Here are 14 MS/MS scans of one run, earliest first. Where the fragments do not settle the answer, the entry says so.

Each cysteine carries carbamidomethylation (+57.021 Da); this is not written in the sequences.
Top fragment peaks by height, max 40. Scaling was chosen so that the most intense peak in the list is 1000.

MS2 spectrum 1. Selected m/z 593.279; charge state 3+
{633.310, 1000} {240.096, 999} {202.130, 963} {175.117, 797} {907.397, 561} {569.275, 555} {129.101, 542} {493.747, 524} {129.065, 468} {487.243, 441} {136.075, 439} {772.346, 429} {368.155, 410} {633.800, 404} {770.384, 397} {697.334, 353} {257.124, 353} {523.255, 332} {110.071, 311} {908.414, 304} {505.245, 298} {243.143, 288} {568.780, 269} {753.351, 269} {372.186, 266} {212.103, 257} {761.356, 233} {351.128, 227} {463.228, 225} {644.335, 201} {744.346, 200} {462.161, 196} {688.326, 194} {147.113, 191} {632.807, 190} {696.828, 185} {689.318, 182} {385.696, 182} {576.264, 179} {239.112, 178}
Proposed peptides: {"QQQQQQQ(-nh3)QHSENKR": "very weak", "QQQQQQQQ(-nh3)HSENKR": "very weak", "QQQQQQ(-nh3)QQHSENKR": "very weak"}
Too few site-determining ions to place the modification firmly.
Observed mass: 1776.815 Da
What each peak is under the best match: H immonium at 110.071 | y1 at 175.117 | b2-H2O at 239.112 | b2-NH3 at 240.096 | internal NK at 243.143 | b2 at 257.124 | b3-NH3 at 368.155 | internal ENK at 372.186 | y6(2+) at 385.696 | y8(2+) at 505.245 | y9(2+) at 569.275 | y10(2+) at 633.310 | y11-H2O(2+) at 688.326 | y11(2+) at 697.334 | y6-NH3 at 753.351 | y12(2+) at 761.356 | y6 at 770.384

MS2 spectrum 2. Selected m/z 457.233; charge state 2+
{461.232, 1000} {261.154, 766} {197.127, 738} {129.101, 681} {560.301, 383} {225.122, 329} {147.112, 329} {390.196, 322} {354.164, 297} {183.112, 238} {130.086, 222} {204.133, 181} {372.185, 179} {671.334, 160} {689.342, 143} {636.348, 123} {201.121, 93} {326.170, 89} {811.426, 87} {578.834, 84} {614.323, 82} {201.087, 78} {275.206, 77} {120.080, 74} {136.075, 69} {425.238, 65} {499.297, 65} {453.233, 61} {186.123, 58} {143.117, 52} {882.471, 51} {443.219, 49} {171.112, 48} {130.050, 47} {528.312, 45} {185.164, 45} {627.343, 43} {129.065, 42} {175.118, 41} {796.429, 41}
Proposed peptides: {"E(-h2o)LEVAEGGK": "moderate", "ELE(-h2o)VAEGGK": "very weak"}
Too few site-determining ions to place the modification firmly.
Observed mass: 912.451 Da
What each peak is under the best match: y1-H2O at 129.101 | y1-NH3 at 130.086 | internal VA-CO at 143.117 | y1 at 147.112 | internal VA at 171.112 | y2-H2O at 186.123 | a2 at 197.127 | internal AE at 201.087 | y2 at 204.133 | b2 at 225.122 | y3 at 261.154 | a3 at 326.170 | b3 at 354.164 | y4-H2O at 372.185 | y4 at 390.196 | a4 at 425.238 | y5-H2O at 443.219 | b4 at 453.233 | y5 at 461.232 | y6 at 560.301 | y7-H2O at 671.334 | y7 at 689.342

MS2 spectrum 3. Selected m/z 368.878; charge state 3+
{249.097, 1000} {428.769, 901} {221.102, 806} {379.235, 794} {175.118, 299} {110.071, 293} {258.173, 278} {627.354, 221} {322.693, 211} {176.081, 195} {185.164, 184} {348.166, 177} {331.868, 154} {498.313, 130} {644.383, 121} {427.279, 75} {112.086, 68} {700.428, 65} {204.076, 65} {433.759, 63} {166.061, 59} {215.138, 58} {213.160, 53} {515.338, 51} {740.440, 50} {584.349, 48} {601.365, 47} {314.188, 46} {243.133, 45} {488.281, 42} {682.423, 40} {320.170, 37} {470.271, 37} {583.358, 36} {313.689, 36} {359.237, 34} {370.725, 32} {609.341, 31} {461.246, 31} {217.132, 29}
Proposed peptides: {"(pyro)-EHVIEALRR": "moderate"}
Observed mass: 1103.612 Da
What each peak is: H immonium at 110.071 | R-NH3 immonium at 112.086 | y1 at 175.118 | internal VI-CO at 185.164 | internal VI at 213.160 | internal IE-CO at 215.138 | a2 at 221.102 | internal IE at 243.133 | b2 at 249.097 | y4(2+) at 258.173 | y5-H2O(2+) at 313.689 | y2-NH3 at 314.188 | a3 at 320.170 | y5(2+) at 322.693 | y8(3+) at 331.868 | b3 at 348.166 | y6-NH3(2+) at 370.725 | y6(2+) at 379.235 | y3-NH3 at 427.279 | y7(2+) at 428.769 | b4 at 461.246 | internal EALR at 470.271 | y4-NH3 at 498.313 | y4 at 515.338 | y5-NH3 at 627.354 | y5 at 644.383 | y6-NH3 at 740.440

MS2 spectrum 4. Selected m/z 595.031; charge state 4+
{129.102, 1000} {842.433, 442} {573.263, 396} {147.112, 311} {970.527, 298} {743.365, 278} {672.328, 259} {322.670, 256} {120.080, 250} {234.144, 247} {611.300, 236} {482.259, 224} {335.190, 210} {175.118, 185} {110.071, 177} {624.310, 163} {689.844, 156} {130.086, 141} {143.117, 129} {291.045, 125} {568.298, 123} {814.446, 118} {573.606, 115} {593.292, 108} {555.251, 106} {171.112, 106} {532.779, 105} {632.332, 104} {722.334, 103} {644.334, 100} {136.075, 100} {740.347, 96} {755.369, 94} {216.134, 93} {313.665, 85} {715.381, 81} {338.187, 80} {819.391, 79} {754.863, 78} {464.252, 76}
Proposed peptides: {"ADRETVAVKPTENN(-nh3)EEEFTSK": "very weak", "ADRETVAVKPTEN(-nh3)NEEEFTSK": "very weak"}
Too few site-determining ions to place the modification firmly.
Observed mass: 2376.095 Da
What each peak is under the best match: F immonium at 120.080 | y1-H2O at 129.102 | y1-NH3 at 130.086 | internal VA-CO at 143.117 | y1 at 147.112 | internal VA at 171.112 | y2-H2O at 216.134 | y2 at 234.144 | y3 at 335.190 | y4-H2O at 464.252 | y4 at 482.259 | b5-H2O at 555.251 | b5 at 573.263 | y5-H2O at 593.292 | y5 at 611.300 | a6 at 644.334 | b6 at 672.328 | y6-H2O at 722.334 | y6 at 740.347 | b7 at 743.365 | b14(2+) at 754.863 | b14(2+) isotope at 755.369 | b15(2+) at 819.391 | b8 at 842.433 | b9 at 970.527

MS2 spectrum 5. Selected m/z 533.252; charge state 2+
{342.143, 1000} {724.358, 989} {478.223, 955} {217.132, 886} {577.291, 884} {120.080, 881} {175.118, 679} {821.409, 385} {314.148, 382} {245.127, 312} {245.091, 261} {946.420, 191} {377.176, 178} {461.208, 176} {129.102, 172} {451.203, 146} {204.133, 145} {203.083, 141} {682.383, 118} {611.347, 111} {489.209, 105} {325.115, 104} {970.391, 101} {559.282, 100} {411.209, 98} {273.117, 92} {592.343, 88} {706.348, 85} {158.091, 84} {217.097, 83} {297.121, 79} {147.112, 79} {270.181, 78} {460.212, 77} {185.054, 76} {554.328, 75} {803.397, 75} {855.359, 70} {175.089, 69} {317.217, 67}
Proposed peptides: {"FN(-nh3)PFVTSDR": "moderate"}
Observed mass: 1064.489 Da
What each peak is: F immonium at 120.080 | y1-NH3 at 158.091 | y1 at 175.118 | a2 at 217.097 | internal PF-CO at 217.132 | b2 at 245.091 | internal PF at 245.127 | y2-NH3 at 273.117 | a3 at 314.148 | b3-NH3 at 325.115 | b3 at 342.143 | y3 at 377.176 | y7(2+) at 411.209 | y8-NH3(2+) at 451.203 | y4-H2O at 460.212 | y4 at 478.223 | b4 at 489.209 | y5-H2O at 559.282 | y5 at 577.291 | y6-H2O at 706.348 | y6 at 724.358 | y7-H2O at 803.397 | y7 at 821.409

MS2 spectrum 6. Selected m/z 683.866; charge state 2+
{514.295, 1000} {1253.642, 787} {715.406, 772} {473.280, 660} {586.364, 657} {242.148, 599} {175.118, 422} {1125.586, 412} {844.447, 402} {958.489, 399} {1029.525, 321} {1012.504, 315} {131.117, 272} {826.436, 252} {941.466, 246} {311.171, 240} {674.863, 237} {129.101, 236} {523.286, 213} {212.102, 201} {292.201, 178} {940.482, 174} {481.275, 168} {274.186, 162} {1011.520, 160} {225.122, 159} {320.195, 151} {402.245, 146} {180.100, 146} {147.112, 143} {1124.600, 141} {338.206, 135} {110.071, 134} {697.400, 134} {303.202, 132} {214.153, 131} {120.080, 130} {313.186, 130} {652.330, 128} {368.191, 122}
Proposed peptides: none found
Observed mass: 1365.717 Da

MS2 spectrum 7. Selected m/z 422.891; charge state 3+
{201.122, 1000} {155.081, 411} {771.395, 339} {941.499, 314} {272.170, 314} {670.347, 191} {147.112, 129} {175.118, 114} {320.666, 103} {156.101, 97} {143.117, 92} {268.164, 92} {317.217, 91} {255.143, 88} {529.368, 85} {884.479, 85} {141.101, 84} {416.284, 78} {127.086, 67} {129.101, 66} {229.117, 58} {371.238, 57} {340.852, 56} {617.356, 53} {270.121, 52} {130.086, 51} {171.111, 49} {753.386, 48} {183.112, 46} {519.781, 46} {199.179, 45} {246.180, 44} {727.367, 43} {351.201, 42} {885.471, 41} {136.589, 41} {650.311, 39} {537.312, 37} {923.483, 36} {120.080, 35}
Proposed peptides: {"DIPGLTDTT(-h2o)VPR": "weak", "DIPGLTDT(-h2o)TVPR": "very weak", "DIPGLTD(-h2o)TTVPR": "very weak"}
Too few site-determining ions to place the modification firmly.
Observed mass: 1265.651 Da
What each peak is under the best match: internal PG-CO at 127.086 | y2(2+) at 136.589 | internal GL-CO at 143.117 | internal PG at 155.081 | internal GL at 171.111 | y1 at 175.118 | internal T(-h2o)V at 183.112 | a2 at 201.122 | b2 at 229.117 | y2-NH3 at 255.143 | internal IPG at 268.164 | y2 at 272.170 | y3 at 371.238 | y10(2+) at 519.781 | y5-H2O at 537.312 | y6 at 670.347 | y7-H2O at 753.386 | y7 at 771.395 | y8 at 884.479 | y9-H2O at 923.483 | y9 at 941.499

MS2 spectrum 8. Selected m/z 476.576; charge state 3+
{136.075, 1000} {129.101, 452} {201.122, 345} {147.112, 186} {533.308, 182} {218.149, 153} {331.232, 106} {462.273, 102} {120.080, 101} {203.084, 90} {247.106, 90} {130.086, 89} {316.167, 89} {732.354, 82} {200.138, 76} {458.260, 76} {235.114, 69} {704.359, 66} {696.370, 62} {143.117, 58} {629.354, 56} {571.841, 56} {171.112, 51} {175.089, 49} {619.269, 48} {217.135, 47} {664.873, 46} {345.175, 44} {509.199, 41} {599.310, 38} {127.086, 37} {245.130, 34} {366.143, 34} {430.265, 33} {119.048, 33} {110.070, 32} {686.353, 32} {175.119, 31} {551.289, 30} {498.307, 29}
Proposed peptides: {"KSEIE(-h2o)YYAMLAK": "strong"}
PTMs: dehydration on E5; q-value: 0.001; Observed mass: 1426.706 Da
What each peak is: y1-H2O at 129.101 | y1-NH3 at 130.086 | Y immonium at 136.075 | y1 at 147.112 | internal AM-CO at 175.089 | y2-H2O at 200.138 | y2-NH3 at 201.122 | internal AM at 203.084 | internal ML-CO at 217.135 | y2 at 218.149 | internal ML at 245.130 | internal AML at 316.167 | y3 at 331.232 | b3 at 345.175 | a4 at 430.265 | b4 at 458.260 | y4 at 462.273 | internal E(-h2o)YYA at 509.199 | y5 at 533.308 | y6 at 696.370 | a6 at 704.359 | b6 at 732.354

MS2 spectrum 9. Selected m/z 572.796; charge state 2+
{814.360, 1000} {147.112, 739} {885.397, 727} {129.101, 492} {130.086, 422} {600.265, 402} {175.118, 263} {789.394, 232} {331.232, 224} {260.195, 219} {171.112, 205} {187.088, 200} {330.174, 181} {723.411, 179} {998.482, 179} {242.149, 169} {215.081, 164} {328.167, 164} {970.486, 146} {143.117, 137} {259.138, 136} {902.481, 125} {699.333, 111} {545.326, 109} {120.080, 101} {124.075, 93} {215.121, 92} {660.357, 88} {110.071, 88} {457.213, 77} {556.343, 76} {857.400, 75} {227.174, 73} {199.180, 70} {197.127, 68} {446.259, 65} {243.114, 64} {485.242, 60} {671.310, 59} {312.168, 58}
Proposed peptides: unidentified
Observed mass: 1143.577 Da

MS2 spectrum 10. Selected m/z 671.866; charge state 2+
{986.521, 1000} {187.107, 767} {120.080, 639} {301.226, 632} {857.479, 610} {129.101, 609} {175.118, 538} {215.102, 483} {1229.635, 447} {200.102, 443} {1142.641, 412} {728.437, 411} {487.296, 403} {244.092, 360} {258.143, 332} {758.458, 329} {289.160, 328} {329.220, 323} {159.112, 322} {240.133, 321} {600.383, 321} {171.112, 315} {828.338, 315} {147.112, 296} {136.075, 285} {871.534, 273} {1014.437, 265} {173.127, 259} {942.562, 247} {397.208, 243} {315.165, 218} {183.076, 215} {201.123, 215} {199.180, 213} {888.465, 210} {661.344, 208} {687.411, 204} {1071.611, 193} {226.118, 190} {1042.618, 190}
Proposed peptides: {"AQAEALALQASLR isolated at M+1": "moderate", "AQ(deam)AEALALQASLR": "very weak"}
Either deamidation, or the instrument picked a heavier isotope.
Observed mass: 1341.717 Da (M+1 peak)
What each peak is under the best match: y1 at 175.118 | b2-NH3 at 183.076 | b2 at 200.102 | y6 at 687.411 | y7 at 758.458 | y8 at 871.534 | y9 at 942.562 | y10 at 1071.611 | y11 at 1142.641

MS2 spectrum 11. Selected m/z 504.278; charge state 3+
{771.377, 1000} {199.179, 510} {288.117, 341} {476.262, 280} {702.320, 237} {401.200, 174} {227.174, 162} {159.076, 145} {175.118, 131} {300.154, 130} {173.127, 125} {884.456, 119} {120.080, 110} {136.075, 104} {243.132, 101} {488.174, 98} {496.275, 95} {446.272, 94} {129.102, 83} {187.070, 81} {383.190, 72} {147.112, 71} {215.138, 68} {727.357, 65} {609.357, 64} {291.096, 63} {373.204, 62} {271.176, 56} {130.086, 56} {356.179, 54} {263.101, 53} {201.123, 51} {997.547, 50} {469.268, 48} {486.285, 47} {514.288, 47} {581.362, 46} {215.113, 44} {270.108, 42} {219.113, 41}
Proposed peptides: {"LLTGELLPT(-h2o)DGMIR": "very weak", "LLTGELLPTD(-h2o)GMIR": "very weak"}
Too few site-determining ions to place the modification firmly.
Observed mass: 1509.812 Da
What each peak is under the best match: internal TG at 159.076 | y1 at 175.118 | internal GE at 187.070 | a2 at 199.179 | internal LT at 215.138 | b2 at 227.174 | internal EL at 243.132 | internal TGE-H2O at 270.108 | y2-NH3 at 271.176 | internal TGE at 288.117 | internal GEL at 300.154 | internal LTGE at 401.200 | y4 at 476.262 | b5-H2O at 496.275 | b5 at 514.288 | b6-H2O at 609.357 | y7 at 771.377 | y8 at 884.456 | y9 at 997.547

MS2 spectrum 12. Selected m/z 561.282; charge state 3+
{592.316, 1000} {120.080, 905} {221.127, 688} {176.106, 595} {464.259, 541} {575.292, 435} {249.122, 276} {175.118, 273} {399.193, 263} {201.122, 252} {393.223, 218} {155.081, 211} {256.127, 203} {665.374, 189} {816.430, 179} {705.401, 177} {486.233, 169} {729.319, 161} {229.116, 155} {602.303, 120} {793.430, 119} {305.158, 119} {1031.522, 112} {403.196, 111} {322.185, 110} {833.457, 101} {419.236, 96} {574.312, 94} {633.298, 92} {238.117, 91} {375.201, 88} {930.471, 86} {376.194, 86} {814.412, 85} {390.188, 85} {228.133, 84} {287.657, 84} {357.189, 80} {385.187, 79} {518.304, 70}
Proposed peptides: {"FTPGTFTN(-nh3)QIQAAFR": "very weak"}
Observed mass: 1680.824 Da
What each peak is: F immonium at 120.080 | internal PG at 155.081 | y1 at 175.118 | a2 at 221.127 | internal TPG-H2O at 238.117 | b2 at 249.122 | internal TPG at 256.127 | y2-NH3 at 305.158 | y2 at 322.185 | a4 at 375.201 | y3-NH3 at 376.194 | b4-H2O at 385.187 | y3 at 393.223 | b4 at 403.196 | y4 at 464.259 | b5-H2O at 486.233 | y5-NH3 at 575.292 | y5 at 592.316 | b6-H2O at 633.298 | y6 at 705.401 | y7-NH3 at 816.430 | y7 at 833.457 | y8 at 930.471 | y9 at 1031.522

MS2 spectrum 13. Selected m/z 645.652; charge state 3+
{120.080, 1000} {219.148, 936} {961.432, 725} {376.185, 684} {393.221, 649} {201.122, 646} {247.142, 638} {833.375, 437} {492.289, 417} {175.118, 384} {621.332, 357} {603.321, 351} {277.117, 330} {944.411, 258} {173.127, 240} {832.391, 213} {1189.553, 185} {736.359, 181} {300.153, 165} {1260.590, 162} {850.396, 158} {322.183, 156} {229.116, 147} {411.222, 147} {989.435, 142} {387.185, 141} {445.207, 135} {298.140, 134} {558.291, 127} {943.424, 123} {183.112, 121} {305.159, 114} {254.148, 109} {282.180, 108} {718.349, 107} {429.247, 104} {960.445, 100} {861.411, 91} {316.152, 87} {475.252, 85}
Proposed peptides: {"VFEVSLADLQN(-nh3)DEVAFR": "weak", "VFEVSLADLQ(-nh3)NDEVAFR": "very weak"}
Too few site-determining ions to place the modification firmly.
Observed mass: 1933.934 Da
What each peak is under the best match: F immonium at 120.080 | internal SL-CO at 173.127 | y1 at 175.118 | internal SL-H2O at 183.112 | internal SL at 201.122 | a2 at 219.148 | internal EV at 229.116 | b2 at 247.142 | internal FE at 277.117 | internal LAD at 300.153 | y2-NH3 at 305.159 | y2 at 322.183 | b3 at 376.185 | internal SLAD at 387.185 | y3 at 393.221 | b4 at 475.252 | y4 at 492.289 | y5-H2O at 603.321 | y5 at 621.332 | y6-H2O at 718.349 | y6 at 736.359 | y7 at 833.375 | y8-H2O at 943.424 | y8-NH3 at 944.411 | y8 at 961.432 | y10 at 1189.553 | y11 at 1260.590

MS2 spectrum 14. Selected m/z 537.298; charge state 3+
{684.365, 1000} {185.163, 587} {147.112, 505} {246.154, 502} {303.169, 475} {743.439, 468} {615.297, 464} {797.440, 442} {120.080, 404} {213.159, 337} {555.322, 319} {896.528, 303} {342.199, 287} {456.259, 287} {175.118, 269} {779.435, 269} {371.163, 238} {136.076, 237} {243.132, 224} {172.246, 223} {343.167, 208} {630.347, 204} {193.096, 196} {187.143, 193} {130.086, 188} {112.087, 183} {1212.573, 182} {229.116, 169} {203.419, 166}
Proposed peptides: {"VIEASDVVLEVLD(-h2o)AR": "strong"}
PTMs: dehydration on D13; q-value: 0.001; Observed mass: 1608.872 Da
What each peak is: R-NH3 immonium at 112.087 | y1 at 175.118 | a2 at 185.163 | b2 at 213.159 | internal EV at 229.116 | internal IE at 243.132 | y2 at 246.154 | b3 at 342.199 | y3 at 343.167 | y4 at 456.259 | y5 at 555.322 | b6 at 615.297 | y6 at 684.365 | y7-H2O at 779.435 | y7 at 797.440 | y8 at 896.528

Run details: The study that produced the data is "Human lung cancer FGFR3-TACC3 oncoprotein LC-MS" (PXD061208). The sample under study is from Homo sapiens. The study looks for interaction partners that may mediate oncogenesis driven by the FGFR3-TACC3 fusion in lung cancer. FLAG immunoprecipitates from A549 cells expressing FGFR3 or one of two FGFR3-TACC3 fusion variants (FTS, FTL) were analysed by label-free quantitative proteomics. Recorded for this sample: strain: A549; material: cell lysate immunoprecipitate; extract: anti-FLAG immunoprecipitation. The sample was digested using trypsin. Fragment spectra were generated by HCD and measured on Orbitrap Exploris 480.